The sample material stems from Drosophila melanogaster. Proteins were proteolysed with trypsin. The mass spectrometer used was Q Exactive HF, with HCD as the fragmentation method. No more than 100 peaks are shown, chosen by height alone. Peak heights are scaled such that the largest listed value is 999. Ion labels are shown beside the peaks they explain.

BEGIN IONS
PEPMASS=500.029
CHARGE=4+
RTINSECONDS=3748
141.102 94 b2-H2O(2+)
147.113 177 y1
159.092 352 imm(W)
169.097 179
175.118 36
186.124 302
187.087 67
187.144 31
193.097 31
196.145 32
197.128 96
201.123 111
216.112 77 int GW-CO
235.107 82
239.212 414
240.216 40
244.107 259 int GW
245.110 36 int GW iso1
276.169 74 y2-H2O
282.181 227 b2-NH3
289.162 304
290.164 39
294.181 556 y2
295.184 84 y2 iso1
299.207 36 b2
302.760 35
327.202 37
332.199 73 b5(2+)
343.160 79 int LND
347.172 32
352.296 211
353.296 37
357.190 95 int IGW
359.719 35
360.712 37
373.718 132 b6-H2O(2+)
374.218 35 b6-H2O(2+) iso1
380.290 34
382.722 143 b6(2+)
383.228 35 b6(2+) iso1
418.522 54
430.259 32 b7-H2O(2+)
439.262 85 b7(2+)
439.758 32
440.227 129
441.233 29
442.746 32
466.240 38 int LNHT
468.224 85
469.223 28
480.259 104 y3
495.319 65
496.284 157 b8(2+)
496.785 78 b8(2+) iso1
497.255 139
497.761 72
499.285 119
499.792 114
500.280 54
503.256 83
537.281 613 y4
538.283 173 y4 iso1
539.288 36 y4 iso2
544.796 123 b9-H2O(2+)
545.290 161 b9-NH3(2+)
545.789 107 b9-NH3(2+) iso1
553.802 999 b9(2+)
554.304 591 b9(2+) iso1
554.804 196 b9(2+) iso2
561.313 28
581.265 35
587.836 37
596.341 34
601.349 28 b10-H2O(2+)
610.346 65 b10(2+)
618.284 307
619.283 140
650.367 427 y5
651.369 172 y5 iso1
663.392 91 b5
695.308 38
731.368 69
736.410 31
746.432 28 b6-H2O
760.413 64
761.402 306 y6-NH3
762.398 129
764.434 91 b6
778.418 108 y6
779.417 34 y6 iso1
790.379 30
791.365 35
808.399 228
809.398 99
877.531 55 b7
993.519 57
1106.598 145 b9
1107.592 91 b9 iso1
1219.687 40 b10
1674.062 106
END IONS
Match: IK(cam)LNHTLNDLQIGWFK (confidence 0.55) / (cam)-IKLNHTLNDLQIGWFK (confidence 0.20)
Neutral mass: 1996.087 Da